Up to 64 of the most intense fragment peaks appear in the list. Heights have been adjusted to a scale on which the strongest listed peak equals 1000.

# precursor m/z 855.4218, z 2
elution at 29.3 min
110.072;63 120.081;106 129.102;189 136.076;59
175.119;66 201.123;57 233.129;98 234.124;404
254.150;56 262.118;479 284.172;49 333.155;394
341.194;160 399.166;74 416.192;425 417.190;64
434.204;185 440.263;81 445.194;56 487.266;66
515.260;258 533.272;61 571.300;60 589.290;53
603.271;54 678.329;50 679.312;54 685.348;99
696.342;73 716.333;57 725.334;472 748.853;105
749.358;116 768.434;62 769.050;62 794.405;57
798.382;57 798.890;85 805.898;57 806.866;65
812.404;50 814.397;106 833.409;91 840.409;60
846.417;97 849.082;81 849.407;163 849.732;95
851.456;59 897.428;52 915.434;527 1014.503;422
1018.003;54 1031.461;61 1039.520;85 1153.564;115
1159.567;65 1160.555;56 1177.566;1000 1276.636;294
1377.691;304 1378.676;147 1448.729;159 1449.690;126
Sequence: NFATVYVTENMVGHK
Conf.: 99%
Mods: none
Elemental formula: C76H116N20O23S
Calculated mass: 1708.8243 Da
Explained intensity: 69%
Bonds covered: 12 of 14
Protein: Small ribosomal subunit protein uS19 (rpsS, B2UMT6)
Protein positions: 56-70
Organism: Akkermansia muciniphila
Measured neutral mass: 1708.829 Da
Interpreted peaks:
110.072  imm. H
120.081  imm. F
129.102  y1-H2O
136.076  imm. Y
201.123  internal TV
234.124  a2
262.118  b2
284.172  y2
333.155  b3
341.194  y3
416.192  b4-H2O
434.204  b4
440.263  y4
515.260  b5-H2O
533.272  b5
571.300  y5
589.290  y10²⁺
678.329  b6-H2O
679.312  b6-NH3
685.348  y6
696.342  b6
814.397  y7
846.417  precursor-H2O²⁺
897.428  y8-H2O
915.434  y8
1014.503  y9
1159.567  y10-H2O
1160.555  y10-NH3
1177.566  y10
1276.636  y11
1377.691  y12
1448.729  y13

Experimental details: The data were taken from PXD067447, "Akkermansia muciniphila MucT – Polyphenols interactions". The sample was sourced from Akkermansia muciniphila ATCC BAA-835. Protease for the digest: trypsin. Acquisition: HCD on Orbitrap Exploris 480.